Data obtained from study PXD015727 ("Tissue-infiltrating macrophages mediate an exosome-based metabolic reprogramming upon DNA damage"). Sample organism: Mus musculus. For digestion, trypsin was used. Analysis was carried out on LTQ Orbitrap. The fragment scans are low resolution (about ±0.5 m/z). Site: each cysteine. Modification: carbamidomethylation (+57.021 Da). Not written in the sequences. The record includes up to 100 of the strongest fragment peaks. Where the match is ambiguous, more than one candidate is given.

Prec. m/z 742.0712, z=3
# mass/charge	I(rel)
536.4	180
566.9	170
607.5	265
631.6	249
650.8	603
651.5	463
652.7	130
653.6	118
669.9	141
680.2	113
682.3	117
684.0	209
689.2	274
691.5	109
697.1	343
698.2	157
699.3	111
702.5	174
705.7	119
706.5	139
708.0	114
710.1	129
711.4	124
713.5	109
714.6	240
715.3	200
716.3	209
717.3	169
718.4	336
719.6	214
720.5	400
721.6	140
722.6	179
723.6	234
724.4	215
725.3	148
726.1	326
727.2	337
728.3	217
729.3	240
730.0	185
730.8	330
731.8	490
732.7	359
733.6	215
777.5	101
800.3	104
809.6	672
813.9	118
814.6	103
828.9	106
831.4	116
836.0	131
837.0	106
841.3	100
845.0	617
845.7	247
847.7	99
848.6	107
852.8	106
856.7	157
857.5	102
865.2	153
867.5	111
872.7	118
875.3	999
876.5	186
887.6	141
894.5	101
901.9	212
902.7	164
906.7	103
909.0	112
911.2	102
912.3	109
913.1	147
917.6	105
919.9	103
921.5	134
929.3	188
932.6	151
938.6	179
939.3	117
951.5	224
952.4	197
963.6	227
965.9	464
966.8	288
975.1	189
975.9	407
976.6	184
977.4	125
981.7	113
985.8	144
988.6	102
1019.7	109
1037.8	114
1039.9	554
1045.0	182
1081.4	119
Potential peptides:
#1 LHEKGVLLEIEDLQANQFK 98%
Mods: none | Monoisotopic mass: 2223.1899 Da | Precursor mass error: +0.8 ppm | Intensity explained: 17% | Bond coverage: 8 of 18 | Source protein: Ras GTPase-activating-like protein IQGAP1 (Iqgap1, Q9JKF1) | Residues: 1568-1586 | Organism: Mus musculus | Neutral mass: 2223.192 Da | Residues the ladder does not order: L1-L7, L8-I10, L13-Q14, N16-Q17
Assigned peaks: y5 = 607.5, y7 = 848.6, y8 = 963.6, b7 = 777.5, b10^2 = 566.9, b11^2 = 631.6, b14^2 = 809.6, b15^2 = 845.0, b17^2 = 965.9, b18^2 = 1039.9